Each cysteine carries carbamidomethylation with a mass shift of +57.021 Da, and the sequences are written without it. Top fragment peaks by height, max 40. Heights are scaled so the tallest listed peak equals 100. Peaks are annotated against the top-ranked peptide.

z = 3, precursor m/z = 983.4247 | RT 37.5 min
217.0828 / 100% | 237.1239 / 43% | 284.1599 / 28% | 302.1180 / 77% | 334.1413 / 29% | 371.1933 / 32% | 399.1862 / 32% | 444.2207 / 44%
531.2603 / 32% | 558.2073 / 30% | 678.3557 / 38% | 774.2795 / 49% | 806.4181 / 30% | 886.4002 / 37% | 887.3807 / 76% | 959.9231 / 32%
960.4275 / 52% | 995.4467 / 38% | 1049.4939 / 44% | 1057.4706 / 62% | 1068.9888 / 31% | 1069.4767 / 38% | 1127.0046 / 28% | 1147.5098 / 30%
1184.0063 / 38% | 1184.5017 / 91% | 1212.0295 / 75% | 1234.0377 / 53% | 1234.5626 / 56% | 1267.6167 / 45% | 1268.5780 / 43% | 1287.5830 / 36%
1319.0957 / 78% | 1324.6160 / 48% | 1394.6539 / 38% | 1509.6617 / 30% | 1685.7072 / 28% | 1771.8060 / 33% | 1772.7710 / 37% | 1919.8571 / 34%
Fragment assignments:
m/z 678.36: y5
m/z 806.42: y6
m/z 1049.49: y8
m/z 1394.65: y11
m/z 1509.66: y12
m/z 886.40: y14^2
m/z 959.92: y15^2
m/z 995.45: y16^2
m/z 1068.99: y17^2
m/z 1184.01: y19^2
m/z 302.12: b3-H2O
m/z 334.14: internal-DFA
m/z 960.43: y15^2+i
m/z 1184.50: y19^2+i
Proposed sequence: MSTYVDDFAFFDDCGKNEQFLNER [90%]
PTMs: only the fixed ones
Formula: C129H182N32O44S2
Calculated monoisotopic mass: 2947.2429 Da
Intensity explained: 34%
Cleavages seen: 10 of 23
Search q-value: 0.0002

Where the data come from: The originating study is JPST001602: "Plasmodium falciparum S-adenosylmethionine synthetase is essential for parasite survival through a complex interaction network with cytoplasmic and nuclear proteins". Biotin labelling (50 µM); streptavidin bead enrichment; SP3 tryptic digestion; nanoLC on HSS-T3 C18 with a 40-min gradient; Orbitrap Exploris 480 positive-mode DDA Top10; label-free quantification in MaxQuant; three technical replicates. Experimental condition: organism: Plasmodium falciparum; strain: NF54; extract: streptavidin pull-down of biotinylated proteins; method: nanoLC-MS/MS Orbitrap Exploris 480 DDA positive mode. Digestion protease: trypsin. Fragmentation by HCD.